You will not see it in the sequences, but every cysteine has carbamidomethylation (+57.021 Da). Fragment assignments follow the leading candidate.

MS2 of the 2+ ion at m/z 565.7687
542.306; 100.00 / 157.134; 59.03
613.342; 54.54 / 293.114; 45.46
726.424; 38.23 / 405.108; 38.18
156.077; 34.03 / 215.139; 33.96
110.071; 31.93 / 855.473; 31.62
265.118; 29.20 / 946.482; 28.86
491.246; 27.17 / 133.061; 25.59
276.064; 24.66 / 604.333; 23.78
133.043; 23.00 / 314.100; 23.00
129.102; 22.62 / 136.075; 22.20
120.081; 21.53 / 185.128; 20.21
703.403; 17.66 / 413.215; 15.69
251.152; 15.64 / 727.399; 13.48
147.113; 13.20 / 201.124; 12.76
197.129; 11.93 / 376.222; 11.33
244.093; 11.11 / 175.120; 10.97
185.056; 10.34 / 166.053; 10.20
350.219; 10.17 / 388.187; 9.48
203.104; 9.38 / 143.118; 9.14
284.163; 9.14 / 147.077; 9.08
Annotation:
C(cam) immonium: 133.043
y1: 175.120
b2: 276.064
b3: 405.108
y5: 542.306
y6: 613.342
y7: 726.424
y8: 855.473
Assignment: DCELAPGVNR, probability 99%
Elemental formula: C45H75N15O17S
Monoisotopic mass: 1129.5186 Da
Backbone bonds with an ion: 5 of 9
Source protein: Serrate RNA effector molecule homolog (srrt, Q66I22)
Species: Danio rerio
Observed mass: 1129.523 Da

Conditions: Sample origin: Danio rerio. Experimental condition: material: gut; genotype: wild type. Protein cleavage by trypsin. Mass spectrometer Orbitrap Exploris 480, fragmentation HCD.